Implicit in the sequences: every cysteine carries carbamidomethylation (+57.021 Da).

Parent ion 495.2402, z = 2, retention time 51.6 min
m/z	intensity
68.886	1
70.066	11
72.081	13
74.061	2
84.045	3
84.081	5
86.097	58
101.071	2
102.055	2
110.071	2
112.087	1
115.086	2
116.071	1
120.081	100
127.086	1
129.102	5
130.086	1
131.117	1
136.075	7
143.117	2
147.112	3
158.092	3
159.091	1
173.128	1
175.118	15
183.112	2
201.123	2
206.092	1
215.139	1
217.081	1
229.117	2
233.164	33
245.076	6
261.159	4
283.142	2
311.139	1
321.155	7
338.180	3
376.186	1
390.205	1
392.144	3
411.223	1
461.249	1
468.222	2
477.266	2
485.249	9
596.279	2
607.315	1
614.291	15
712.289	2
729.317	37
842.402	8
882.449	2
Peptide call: FLDEFYR
Estimated confidence: firm, 99%
Modified residues: none | Mass error: +0.4 ppm | Bonds covered: 6 of 6 | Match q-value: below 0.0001 | Measured neutral mass: 988.466 Da | Residues whose order the peaks leave open: none
Interpreted peaks: 84.045 [Imm-E-H2O]; 86.097 [Imm-L/I]; 102.055 [Imm-E]; 112.087 [Imm-R-NH3]; 120.081 [Imm-F]; 136.075 [Imm-Y]; 158.092 [y1-NH3]; 175.118 [y1]; 201.123 [int LD-CO]; 217.081 [int DE-CO]; 229.117 [int LD]; 233.164 [a2]; 245.076 [int DE]; 261.159 [b2]; 283.142 [int FY-CO]; 311.139 [int FY]; 321.155 [y2-NH3]; 338.180 [y2]; 376.186 [b3]; 392.144 [int DEF]; 468.222 [y3-NH3]; 485.249 [y3]; 596.279 [y4-H2O]; 614.291 [y4]; 712.289 [y5-NH3]; 729.317 [y5]; 842.402 [y6]

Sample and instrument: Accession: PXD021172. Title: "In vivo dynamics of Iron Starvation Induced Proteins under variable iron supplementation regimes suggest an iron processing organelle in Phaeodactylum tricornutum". Sample species: Phaeodactylum tricornutum. Sample conditions: material: cells. enzyme=trypsin. Instrument | Q Exactive Plus.